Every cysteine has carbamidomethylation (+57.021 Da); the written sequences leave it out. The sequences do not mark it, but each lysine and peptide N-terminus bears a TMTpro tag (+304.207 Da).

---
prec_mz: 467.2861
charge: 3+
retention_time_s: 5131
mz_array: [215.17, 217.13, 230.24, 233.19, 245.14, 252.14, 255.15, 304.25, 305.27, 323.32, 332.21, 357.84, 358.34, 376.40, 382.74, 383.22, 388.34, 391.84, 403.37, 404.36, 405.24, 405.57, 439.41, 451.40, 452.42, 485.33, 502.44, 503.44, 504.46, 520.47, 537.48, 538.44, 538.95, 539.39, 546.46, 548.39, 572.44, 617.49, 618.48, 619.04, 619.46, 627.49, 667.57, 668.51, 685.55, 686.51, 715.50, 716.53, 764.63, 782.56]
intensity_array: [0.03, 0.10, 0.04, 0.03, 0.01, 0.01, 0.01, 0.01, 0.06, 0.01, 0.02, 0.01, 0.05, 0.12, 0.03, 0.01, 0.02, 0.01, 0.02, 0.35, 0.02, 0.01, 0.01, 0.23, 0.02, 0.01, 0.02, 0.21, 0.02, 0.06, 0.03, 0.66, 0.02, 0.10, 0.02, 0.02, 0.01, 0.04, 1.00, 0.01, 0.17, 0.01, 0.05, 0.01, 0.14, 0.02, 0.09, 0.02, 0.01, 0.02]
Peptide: VVDPFSK - almost certain, 99%
Modifications: only the fixed ones
Elemental formula: C53[13C]14H108N10[15N]4O17
Calculated mass: 1398.8368 Da
Precursor error: -0.2 ppm
Intensity explained: 77%
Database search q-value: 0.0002
Protein match: Small ribosomal subunit protein eS1 (RPS3A, P61247)
Measured neutral mass: 1398.836 Da
Residues whose order the peaks leave open: none
Annotation: 451.40 -> y1 +K | 538.44 -> y2 +S | 685.55 -> y3 +F | 782.56 -> y4 +P | 404.36 -> b1 +V | 503.44 -> b2 +V | 618.48 -> b3 +D | 715.50 -> b4 +P | 358.34 -> b4++ | 520.47 -> y2-H2O | 667.57 -> y3-H2O | 376.40 -> a1 | 405.24 -> b1 iso1 | 452.42 -> y1 iso1 | 504.46 -> b2 iso1 | 668.51 -> y3-H2O iso1 | 686.51 -> y3 iso1 | 716.53 -> b4 iso1

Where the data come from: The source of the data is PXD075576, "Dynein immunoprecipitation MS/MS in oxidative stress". organism=Homo sapiens. The proteins had been digested by trypsin. Measured on Orbitrap Eclipse (HCD). Low-resolution MS/MS; allow 0.5 m/z on fragment masses.